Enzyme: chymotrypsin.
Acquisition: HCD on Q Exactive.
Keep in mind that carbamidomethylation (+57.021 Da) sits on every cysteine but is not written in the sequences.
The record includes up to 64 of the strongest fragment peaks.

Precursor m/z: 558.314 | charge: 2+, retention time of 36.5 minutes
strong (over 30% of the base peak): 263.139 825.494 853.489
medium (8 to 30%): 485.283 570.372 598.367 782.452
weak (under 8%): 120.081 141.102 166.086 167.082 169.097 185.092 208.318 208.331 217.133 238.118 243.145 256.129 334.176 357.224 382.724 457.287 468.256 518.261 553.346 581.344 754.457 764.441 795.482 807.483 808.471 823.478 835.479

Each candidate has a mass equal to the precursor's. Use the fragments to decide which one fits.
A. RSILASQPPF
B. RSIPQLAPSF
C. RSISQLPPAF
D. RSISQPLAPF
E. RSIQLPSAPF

E fits best.

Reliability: 99%
Labelled peaks:
120.081 immonium F
141.102 internal AP-CO
166.086 y1
167.082 internal PS-H2O
169.097 internal AP
185.092 internal PS
238.118 internal PSA-H2O
256.129 internal PSA
263.139 y2
334.176 y3
357.224 b3
382.724 b7-H2O^2
457.287 a4
468.256 b4-NH3
485.283 b4
518.261 y5
570.372 a5
581.344 b5-NH3
598.367 b5
754.457 a7
764.441 b7-H2O
782.452 b7
825.494 a8
835.479 b8-H2O
853.489 b8